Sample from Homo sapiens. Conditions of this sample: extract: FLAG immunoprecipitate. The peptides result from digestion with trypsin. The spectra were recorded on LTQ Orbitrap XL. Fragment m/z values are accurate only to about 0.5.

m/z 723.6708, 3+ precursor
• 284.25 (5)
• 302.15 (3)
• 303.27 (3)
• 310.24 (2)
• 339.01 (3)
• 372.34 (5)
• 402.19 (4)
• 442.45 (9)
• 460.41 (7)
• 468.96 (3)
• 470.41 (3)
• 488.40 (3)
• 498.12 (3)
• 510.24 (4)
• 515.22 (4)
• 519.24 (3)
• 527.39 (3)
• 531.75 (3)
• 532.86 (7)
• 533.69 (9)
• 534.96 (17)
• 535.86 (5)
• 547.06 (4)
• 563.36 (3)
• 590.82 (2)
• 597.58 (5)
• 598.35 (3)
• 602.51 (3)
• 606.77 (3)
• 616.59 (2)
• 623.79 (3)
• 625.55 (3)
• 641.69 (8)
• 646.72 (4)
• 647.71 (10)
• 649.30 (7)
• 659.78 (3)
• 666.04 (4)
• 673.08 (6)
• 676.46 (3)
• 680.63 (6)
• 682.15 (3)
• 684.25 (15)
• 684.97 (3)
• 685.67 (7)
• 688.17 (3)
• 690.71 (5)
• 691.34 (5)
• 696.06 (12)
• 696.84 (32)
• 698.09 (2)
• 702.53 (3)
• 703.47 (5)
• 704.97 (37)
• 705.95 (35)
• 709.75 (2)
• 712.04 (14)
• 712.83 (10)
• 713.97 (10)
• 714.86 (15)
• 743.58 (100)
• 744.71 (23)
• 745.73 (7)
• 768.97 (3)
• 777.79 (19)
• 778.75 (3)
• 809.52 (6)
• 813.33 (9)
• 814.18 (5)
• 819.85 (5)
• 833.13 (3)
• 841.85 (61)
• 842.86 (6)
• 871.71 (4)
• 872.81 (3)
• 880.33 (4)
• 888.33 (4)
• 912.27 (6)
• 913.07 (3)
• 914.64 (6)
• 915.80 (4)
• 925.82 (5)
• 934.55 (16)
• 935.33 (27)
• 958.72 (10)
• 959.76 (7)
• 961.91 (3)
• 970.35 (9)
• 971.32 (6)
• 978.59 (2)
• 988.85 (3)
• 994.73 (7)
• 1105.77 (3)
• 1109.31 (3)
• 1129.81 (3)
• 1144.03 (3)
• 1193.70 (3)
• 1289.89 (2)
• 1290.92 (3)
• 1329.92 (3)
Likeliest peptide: ETAWGASHHSM[+15.9949]SQPIMVQR, probability 99%
Intensity explained: 39%
Bond coverage: 12 of 18
Protein: Pumilio homolog 2 (PUM2, Q8TB72)
Species: Homo sapiens
Measured neutral mass: 2167.991 Da
Order taken from the database: E1-T2, H9-S10, P14-I15, M16-R19
Ions assigned:
* 533.69 = y4
* 743.58 = y6
* 871.71 = y7
* 958.72 = y8
* 1105.77 = y9
* 1329.92 = y11
* 777.79 = y13^2+
* 813.33 = y14^2+
* 841.85 = y15^2+
* 970.35 = y17^2+
* 302.15 = b3
* 488.40 = b4
* 703.47 = b7
* 713.97 = b13^2+
* 527.39 = b5-18
* 704.97 = b13-18^2+
* 744.71 = y6 M+1
* 959.76 = y8 M+1